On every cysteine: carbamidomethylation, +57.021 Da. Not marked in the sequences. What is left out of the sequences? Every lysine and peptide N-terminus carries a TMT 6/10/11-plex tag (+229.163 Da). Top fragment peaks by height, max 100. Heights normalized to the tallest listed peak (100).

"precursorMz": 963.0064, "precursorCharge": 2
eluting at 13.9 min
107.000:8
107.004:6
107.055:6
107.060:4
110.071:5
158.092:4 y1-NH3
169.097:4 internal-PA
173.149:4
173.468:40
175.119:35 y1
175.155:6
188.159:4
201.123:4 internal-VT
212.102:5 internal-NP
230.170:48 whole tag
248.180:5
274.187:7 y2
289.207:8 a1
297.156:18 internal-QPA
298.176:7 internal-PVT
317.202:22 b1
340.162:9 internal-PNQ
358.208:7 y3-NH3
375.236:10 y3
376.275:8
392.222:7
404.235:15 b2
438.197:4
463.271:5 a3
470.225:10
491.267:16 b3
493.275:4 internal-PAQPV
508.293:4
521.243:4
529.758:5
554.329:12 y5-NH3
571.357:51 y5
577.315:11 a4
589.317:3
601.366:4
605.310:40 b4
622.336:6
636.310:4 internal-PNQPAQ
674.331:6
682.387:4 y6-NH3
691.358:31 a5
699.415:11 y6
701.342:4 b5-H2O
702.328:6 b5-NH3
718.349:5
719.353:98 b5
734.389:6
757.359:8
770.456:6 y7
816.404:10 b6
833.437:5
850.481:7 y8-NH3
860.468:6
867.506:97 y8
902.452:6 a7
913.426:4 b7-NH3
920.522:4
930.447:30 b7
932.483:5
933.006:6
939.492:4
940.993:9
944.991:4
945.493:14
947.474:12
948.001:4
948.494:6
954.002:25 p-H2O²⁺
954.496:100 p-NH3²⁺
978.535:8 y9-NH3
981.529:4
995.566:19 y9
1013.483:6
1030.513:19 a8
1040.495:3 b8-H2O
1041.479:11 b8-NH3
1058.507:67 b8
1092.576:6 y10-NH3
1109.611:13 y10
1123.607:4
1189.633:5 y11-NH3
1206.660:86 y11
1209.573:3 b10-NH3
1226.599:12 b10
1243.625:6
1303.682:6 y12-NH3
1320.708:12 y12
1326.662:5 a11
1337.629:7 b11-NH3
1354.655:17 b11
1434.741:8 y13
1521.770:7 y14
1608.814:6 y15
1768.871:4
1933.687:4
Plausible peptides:
#1 SSSNNPNQPAQPVTVR	high, 99%
Mods: only the fixed ones
Elemental formula: C77[13C]4H134N25[15N]O28
Theoretical neutral mass: 1923.9965 Da
Matched intensity: 80%
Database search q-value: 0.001
Source protein: Peroxisomal ATPase PEX6 (CTHT_0057860, G0SCN5)
Residues: 964-979
Precursor neutral mass: 1923.998 Da
Order not shown by the fragments: P12-V13

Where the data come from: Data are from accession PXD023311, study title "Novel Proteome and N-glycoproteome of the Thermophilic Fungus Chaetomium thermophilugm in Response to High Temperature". The biological material was derived from Thermochaetoides thermophila. Sample conditions: strain: CGMCC 3.17990; material: mycelium; medium: CCM medium; time: 3 days growth; temperature: 30, 50 and 55 °C mixed in one TMT set; fraction: 4. Proteolytic enzyme: trypsin. Data were collected with HCD fragmentation on Q Exactive Plus.